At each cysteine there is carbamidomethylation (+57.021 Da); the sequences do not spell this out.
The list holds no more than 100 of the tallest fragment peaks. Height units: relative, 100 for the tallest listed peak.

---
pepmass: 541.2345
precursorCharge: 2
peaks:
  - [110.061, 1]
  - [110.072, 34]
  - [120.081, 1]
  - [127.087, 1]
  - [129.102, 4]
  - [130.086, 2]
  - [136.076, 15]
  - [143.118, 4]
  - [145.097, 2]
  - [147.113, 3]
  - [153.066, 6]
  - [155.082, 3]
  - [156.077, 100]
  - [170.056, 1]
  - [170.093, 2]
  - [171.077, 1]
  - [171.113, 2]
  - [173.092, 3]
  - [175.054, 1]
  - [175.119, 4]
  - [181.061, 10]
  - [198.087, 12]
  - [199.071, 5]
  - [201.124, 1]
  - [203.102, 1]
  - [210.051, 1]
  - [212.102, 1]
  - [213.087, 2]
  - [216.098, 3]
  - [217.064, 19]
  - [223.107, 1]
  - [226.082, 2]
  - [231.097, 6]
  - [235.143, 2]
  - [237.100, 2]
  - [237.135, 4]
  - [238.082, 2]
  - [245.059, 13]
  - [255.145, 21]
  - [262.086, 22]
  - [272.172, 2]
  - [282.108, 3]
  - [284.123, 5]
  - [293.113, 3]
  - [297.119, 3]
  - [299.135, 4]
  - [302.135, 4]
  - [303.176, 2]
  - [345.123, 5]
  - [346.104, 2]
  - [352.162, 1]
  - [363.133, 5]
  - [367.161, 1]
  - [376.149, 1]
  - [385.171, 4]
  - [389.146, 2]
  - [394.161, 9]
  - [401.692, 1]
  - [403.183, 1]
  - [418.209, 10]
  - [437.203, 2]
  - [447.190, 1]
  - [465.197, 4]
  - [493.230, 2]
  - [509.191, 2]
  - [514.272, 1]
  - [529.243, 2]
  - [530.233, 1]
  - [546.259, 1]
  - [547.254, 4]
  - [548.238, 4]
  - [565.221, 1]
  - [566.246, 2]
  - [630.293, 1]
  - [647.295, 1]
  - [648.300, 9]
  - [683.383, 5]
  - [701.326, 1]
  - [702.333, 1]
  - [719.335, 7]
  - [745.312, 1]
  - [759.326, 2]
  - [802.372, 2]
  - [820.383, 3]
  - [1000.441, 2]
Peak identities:
110.072,H immonium
136.076,Y immonium
145.097,int(TA-CO)
155.082,int(TA-H2O)
156.077,y1
173.092,int(TA)
198.087,b2-CH4SO
203.102,int(TE-CO)
213.087,int(TE-H2O)
216.098,int(NT)
231.097,int(TE)
237.135,y2-H2O
245.059,b2-NH3
255.145,y2
262.086,b2
284.123,int(ATE-H2O)
293.113,int(EY)
299.135,b3-CH4SO
302.135,int(ATE)
345.123,b3-H2O
346.104,b3-NH3
363.133,b3
376.149,int(TEY-H2O)
394.161,int(TEY)
401.692,y7-H2O++
403.183,int(TATE)
418.209,y3
465.197,int(ATEY)
493.230,int(TEYV)
529.243,y4-H2O
547.254,y4
630.293,y5-H2O
648.300,y5
701.326,y6-H2O
719.335,y6
802.372,y7-H2O
820.383,y7
Best match: M[Oxidation]NTATEYVH
Reliability: almost certain
Calculated monoisotopic mass: 1080.4546 Da; Precursor error: -0.2 ppm; Share of listed intensity explained: 72%; Backbone bonds with an ion: 7 of 8; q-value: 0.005; Observed mass: 1080.454 Da; Termini: one end was not made by the enzyme

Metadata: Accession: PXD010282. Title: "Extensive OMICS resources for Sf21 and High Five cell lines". Organisms in this study: Spodoptera frugiperda and Trichoplusia ni. Recorded for this sample: strain: Sf21; material: cells; extract: tryptic peptides, high pH reversed-phase prefractionated; method: MaxQuant Andromeda peak list, HCD FTMS. Proteins were subjected to digestion with trypsin. Peaks come from MaxQuant's processed lists, in which most multiply charged fragments are given as 1+.